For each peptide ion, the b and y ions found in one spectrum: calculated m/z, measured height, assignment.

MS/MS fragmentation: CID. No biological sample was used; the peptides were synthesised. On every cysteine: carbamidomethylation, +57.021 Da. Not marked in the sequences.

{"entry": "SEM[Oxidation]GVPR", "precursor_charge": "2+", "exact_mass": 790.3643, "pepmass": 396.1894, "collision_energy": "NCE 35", "mass_to_charge": [175.12, 217.08, 272.17, 288.15, 352.67, 364.12, 371.24, 421.14, 428.26, 520.21, 575.30, 617.26, 704.34], "i": [3.1, 41.5, 88.8, 79.4, 7.7, 30.0, 5.3, 3.7, 57.9, 40.9, 100.0, 1.8, 0.5], "ann": ["y1+", "b2+", "y2+", "y5++", "y6++", "b3+", "y3+", "b4+", "y4+", "b5+", "y5+", "b6+", "y6+"]}

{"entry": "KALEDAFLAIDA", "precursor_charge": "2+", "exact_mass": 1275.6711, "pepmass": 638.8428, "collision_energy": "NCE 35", "mass_to_charge": [200.14, 205.08, 313.22, 318.17, 388.20, 389.20, 442.27, 444.74, 480.26, 502.29, 536.81, 557.29, 594.32, 628.33, 649.36, 720.39, 775.40, 835.42, 888.48, 959.52, 964.46, 1072.60, 1077.55, 1148.58, 1187.63], "i": [0.3, 18.1, 3.8, 15.1, 0.1, 10.6, 5.5, 5.8, 54.8, 11.9, 100.0, 6.1, 68.2, 7.3, 3.3, 2.5, 20.8, 1.7, 46.1, 98.9, 1.2, 74.7, 0.5, 0.2, 0.8], "ann": ["b2+", "y2+", "b3+", "y3+", "b7++", "y4+", "b4+", "b8++", "b9++", "y5+", "b10++", "b5+", "b11++", "b6+", "y6+", "y7+", "b7+", "y8+", "b8+", "b9+", "y9+", "b10+", "y10+", "y11+", "b11+"]}

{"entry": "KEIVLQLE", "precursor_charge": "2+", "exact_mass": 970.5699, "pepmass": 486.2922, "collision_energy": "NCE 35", "mass_to_charge": [148.06, 235.65, 258.14, 261.14, 292.19, 356.22, 371.23, 389.20, 412.77, 470.30, 502.29, 583.38, 601.36, 711.44, 714.44, 824.52, 843.48], "i": [17.2, 0.1, 3.4, 56.2, 0.4, 11.4, 30.2, 38.5, 30.1, 62.4, 45.4, 63.5, 19.1, 100.0, 3.3, 71.6, 0.6], "ann": ["y1+", "b4++", "b2+", "y2+", "b5++", "b6++", "b3+", "y3+", "b7++", "b4+", "y4+", "b5+", "y5+", "b6+", "y6+", "b7+", "y7+"]}

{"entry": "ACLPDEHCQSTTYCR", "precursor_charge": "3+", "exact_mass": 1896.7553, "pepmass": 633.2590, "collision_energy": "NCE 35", "mass_to_charge": [232.08, 300.13, 335.15, 345.16, 394.17, 412.17, 442.21, 492.19, 498.21, 538.22, 556.22, 557.24, 599.26, 606.75, 650.26, 671.27, 686.28, 700.31, 700.78, 728.78, 777.31, 787.34, 823.34, 833.85, 862.33, 913.87, 915.40, 983.37, 1075.43, 1198.46, 1212.49], "i": [8.9, 0.2, 0.2, 8.4, 0.2, 0.1, 0.1, 0.2, 1.6, 0.5, 4.0, 0.6, 2.0, 0.6, 0.4, 4.8, 0.4, 1.9, 1.9, 2.0, 100.0, 1.8, 0.3, 58.9, 0.1, 0.3, 0.4, 0.1, 0.4, 0.1, 0.1], "ann": ["b2+", "y4++", "y2+", "b3+", "y6++", "b7++", "b4+", "b8++", "y3+", "y8++", "b9++", "b5+", "y4+", "y9++", "b11++", "y10++", "b6+", "y5+", "b12++", "y11++", "y12++", "y6+", "b7+", "y13++", "b14++", "y14++", "y7+", "b8+", "y8+", "b10+", "y9+"]}

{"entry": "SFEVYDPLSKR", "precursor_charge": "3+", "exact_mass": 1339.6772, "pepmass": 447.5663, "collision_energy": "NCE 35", "mass_to_charge": [152.11, 175.12, 235.11, 252.17, 300.70, 303.21, 358.21, 364.15, 390.25, 439.74, 463.22, 489.27, 503.33, 553.80, 583.79, 600.38, 626.28, 627.33, 715.41, 741.31, 838.36, 878.47], "i": [0.1, 3.7, 20.4, 0.1, 18.1, 0.2, 2.1, 9.4, 1.4, 18.0, 4.0, 36.9, 1.2, 100.0, 0.3, 1.4, 0.4, 1.6, 0.2, 2.8, 0.1, 0.2], "ann": ["y2++", "y1+", "b2+", "y4++", "y5++", "y2+", "y6++", "b3+", "y3+", "y7++", "b4+", "y8++", "y4+", "y9++", "b10++", "y5+", "b5+", "y10++", "y6+", "b6+", "b7+", "y7+"]}

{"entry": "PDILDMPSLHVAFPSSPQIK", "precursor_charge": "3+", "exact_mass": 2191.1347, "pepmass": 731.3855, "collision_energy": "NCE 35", "mass_to_charge": [213.09, 243.16, 260.20, 326.17, 330.19, 378.72, 388.26, 439.26, 452.25, 485.31, 537.30, 554.28, 560.28, 572.34, 605.83, 609.81, 645.33, 659.37, 662.37, 685.32, 754.42, 756.43, 767.39, 782.38, 819.94, 869.41, 877.45, 903.49, 933.99, 966.98, 974.53, 982.49, 990.53, 1023.52, 1073.60, 1119.55, 1210.66, 1218.62, 1289.66, 1323.74, 1410.77, 1436.72, 1507.83], "i": [11.6, 0.8, 1.4, 23.2, 0.7, 5.4, 0.9, 14.6, 4.9, 6.9, 3.6, 39.7, 49.3, 4.4, 13.1, 45.5, 47.2, 4.5, 7.2, 17.9, 68.0, 88.0, 5.7, 2.1, 89.6, 1.8, 100.0, 33.8, 86.8, 9.1, 52.5, 23.2, 57.0, 4.1, 16.0, 3.5, 2.2, 1.2, 1.5, 0.5, 0.4, 2.3, 0.7], "ann": ["b2+", "y4++", "y2+", "b3+", "y6++", "y7++", "y3+", "b4+", "y8++", "y4+", "y10++", "b5+", "b10++", "y5+", "y11++", "b11++", "b12++", "y6+", "y12++", "b6+", "y14++", "y7+", "b14++", "b7+", "y15++", "b8+", "y16++", "y8+", "y17++", "b18++", "y9+", "b9+", "y18++", "b19++", "y10+", "b10+", "y11+", "b11+", "b12+", "y12+", "y13+", "b13+", "y14+"]}

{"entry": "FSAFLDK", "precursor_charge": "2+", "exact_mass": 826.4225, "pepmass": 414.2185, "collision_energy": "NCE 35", "mass_to_charge": [147.11, 235.11, 262.14, 297.17, 306.14, 340.68, 375.22, 453.21, 522.29, 566.30, 593.33, 680.36, 681.32], "i": [1.9, 37.3, 4.2, 0.4, 2.4, 0.4, 7.1, 1.9, 19.2, 1.4, 100.0, 32.7, 15.1], "ann": ["y1+", "b2+", "y2+", "y5++", "b3+", "y6++", "y3+", "b4+", "y4+", "b5+", "y5+", "y6+", "b6+"]}

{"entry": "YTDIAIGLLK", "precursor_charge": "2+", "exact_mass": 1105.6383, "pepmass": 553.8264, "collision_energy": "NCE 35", "mass_to_charge": [260.20, 265.12, 272.20, 364.26, 373.28, 380.15, 421.77, 430.30, 472.29, 493.23, 543.39, 564.27, 614.42, 677.35, 727.51, 734.37, 842.53, 847.46, 943.58, 960.54], "i": [4.7, 30.2, 0.2, 0.1, 3.9, 18.7, 0.8, 26.3, 1.2, 16.1, 23.6, 9.3, 60.6, 10.6, 17.8, 2.7, 100.0, 5.0, 11.2, 6.5], "ann": ["y2+", "b2+", "y5++", "y7++", "y3+", "b3+", "y8++", "y4+", "y9++", "b4+", "y5+", "b5+", "y6+", "b6+", "y7+", "b7+", "y8+", "b8+", "y9+", "b9+"]}

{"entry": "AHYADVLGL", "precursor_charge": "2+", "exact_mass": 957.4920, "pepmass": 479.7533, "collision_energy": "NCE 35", "mass_to_charge": [189.12, 209.10, 222.11, 302.21, 329.15, 372.17, 385.70, 401.28, 414.21, 443.20, 444.23, 516.30, 558.23, 587.34, 657.30, 750.40, 770.38, 827.40, 887.46], "i": [42.8, 0.6, 0.1, 13.6, 0.3, 1.8, 6.3, 2.6, 29.9, 1.4, 0.4, 1.0, 3.1, 0.3, 23.9, 0.7, 100.0, 38.4, 0.1], "ann": ["y2+", "b2+", "b4++", "y3+", "b6++", "b3+", "b7++", "y4+", "b8++", "b4+", "y8++", "y5+", "b5+", "y6+", "b6+", "y7+", "b7+", "b8+", "y8+"]}

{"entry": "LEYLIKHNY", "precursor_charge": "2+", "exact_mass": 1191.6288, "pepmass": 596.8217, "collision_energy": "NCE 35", "mass_to_charge": [182.08, 243.13, 281.14, 296.12, 337.68, 394.23, 406.20, 433.18, 449.26, 475.76, 506.28, 519.28, 540.28, 561.28, 632.37, 674.36, 760.46, 787.45, 897.52, 950.51, 1011.56, 1079.55], "i": [0.7, 29.3, 0.2, 10.6, 1.4, 7.8, 30.4, 24.0, 2.8, 100.0, 42.9, 18.5, 14.6, 29.3, 9.0, 41.1, 1.0, 26.7, 3.1, 38.0, 1.3, 0.7], "ann": ["y1+", "b2+", "y4++", "y2+", "y5++", "y6++", "b3+", "y3+", "b7++", "y7++", "b8++", "b4+", "y8++", "y4+", "b5+", "y5+", "b6+", "y6+", "b7+", "y7+", "b8+", "y8+"]}

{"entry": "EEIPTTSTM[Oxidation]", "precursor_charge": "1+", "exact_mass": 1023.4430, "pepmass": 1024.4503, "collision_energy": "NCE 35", "mass_to_charge": [354.13, 372.18, 455.18, 469.23, 556.23, 570.28, 653.28, 671.32, 758.36, 766.37, 859.40, 895.41], "i": [1.1, 0.5, 4.6, 0.2, 0.6, 0.5, 100.0, 6.3, 5.8, 10.8, 6.6, 0.1], "ann": ["y3+", "b3+", "y4+", "b4+", "y5+", "b5+", "y6+", "b6+", "b7+", "y7+", "b8+", "y8+"]}

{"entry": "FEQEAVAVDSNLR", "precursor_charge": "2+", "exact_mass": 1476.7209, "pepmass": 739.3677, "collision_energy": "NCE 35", "mass_to_charge": [277.12, 288.20, 352.19, 387.71, 402.25, 405.18, 437.24, 472.76, 489.28, 534.22, 601.31, 604.30, 605.26, 665.83, 703.37, 704.33, 774.41, 775.36, 873.48, 874.43, 944.52, 989.46, 1073.56, 1076.49, 1190.53, 1201.62, 1303.62, 1330.66], "i": [3.7, 2.3, 0.2, 0.5, 3.1, 4.1, 0.3, 0.6, 14.2, 7.2, 14.8, 61.1, 24.2, 4.3, 44.4, 61.8, 100.0, 44.1, 38.1, 45.3, 17.6, 7.7, 10.4, 3.1, 1.8, 4.2, 3.4, 2.7], "ann": ["b2+", "y2+", "y6++", "y7++", "y3+", "b3+", "y8++", "y9++", "y4+", "b4+", "y11++", "y5+", "b5+", "y12++", "y6+", "b6+", "y7+", "b7+", "y8+", "b8+", "y9+", "b9+", "y10+", "b10+", "b11+", "y11+", "b12+", "y12+"]}